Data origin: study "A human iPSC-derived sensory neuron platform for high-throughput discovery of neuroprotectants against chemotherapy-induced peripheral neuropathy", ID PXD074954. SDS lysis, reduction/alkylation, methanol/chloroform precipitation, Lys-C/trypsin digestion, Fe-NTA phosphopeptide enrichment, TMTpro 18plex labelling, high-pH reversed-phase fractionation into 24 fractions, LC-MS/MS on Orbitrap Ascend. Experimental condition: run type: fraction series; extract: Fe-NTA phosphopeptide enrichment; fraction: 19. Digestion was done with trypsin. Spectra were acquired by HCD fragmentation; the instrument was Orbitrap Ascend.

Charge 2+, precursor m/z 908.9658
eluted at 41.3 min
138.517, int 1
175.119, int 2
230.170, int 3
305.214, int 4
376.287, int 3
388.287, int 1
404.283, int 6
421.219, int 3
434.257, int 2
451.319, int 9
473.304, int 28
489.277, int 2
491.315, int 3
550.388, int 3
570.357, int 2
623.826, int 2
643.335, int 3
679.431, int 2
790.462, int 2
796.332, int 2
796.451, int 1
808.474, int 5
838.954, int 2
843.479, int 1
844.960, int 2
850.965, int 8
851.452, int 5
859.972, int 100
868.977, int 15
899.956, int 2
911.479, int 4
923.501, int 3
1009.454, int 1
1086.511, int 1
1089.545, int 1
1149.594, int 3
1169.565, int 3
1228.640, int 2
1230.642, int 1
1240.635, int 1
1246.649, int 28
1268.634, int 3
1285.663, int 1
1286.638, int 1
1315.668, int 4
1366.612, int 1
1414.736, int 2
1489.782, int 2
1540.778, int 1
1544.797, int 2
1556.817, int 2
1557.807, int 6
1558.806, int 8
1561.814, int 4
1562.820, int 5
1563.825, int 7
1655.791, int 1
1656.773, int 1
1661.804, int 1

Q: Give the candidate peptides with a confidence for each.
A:
  (tmtpro)-VS(ph)PPEDEEVK(tmtpro): very high

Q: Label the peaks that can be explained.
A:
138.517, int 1 [?]
175.119, int 2 [?]
230.170, int 3 [?]
305.214, int 4 [intact tag]
376.287, int 3 [a1]
388.287, int 1 [?]
404.283, int 6 [b1]
421.219, int 3 [?]
434.257, int 2 [?]
451.319, int 9 [y1]
473.304, int 28 [b2-98]
489.277, int 2 [?]
491.315, int 3 [?]
550.388, int 3 [y2]
570.357, int 2 [b3-98]
623.826, int 2 [y8^2+]
643.335, int 3 [?]
679.431, int 2 [y3]
790.462, int 2 [y4-18]
796.332, int 2 [?]
796.451, int 1 [b5-98]
808.474, int 5 [y4]
838.954, int 2 [?]
843.479, int 1 [?]
844.960, int 2 [?]
850.965, int 8 [?]
851.452, int 5 [?]
859.972, int 100 [prec-98^2+]
868.977, int 15 [?]
899.956, int 2 [prec-18^2+]
911.479, int 4 [b6-98]
923.501, int 3 [y5]
1009.454, int 1 [b6]
1086.511, int 1 [?]
1089.545, int 1 [?]
1149.594, int 3 [y7]
1169.565, int 3 [b8-98]
1228.640, int 2 [y8-18]
1230.642, int 1 [?]
1240.635, int 1 [?]
1246.649, int 28 [y8]
1268.634, int 3 [b9-98]
1285.663, int 1 [?]
1286.638, int 1 [?]
1315.668, int 4 [y9-98]
1366.612, int 1 [b9]
1414.736, int 2 [?]
1489.782, int 2 [?]
1540.778, int 1 [?]
1544.797, int 2 [?]
1556.817, int 2 [?]
1557.807, int 6 [?]
1558.806, int 8 [?]
1561.814, int 4 [?]
1562.820, int 5 [?]
1563.825, int 7 [?]
1655.791, int 1 [?]
1656.773, int 1 [?]
1661.804, int 1 [?]

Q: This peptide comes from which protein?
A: SURP and G-patch domain-containing protein 1 (SUGP1, Q8IWZ8), residues 255 to 264.

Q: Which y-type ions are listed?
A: y1, y2, y3, y4, y5, y7 and y8.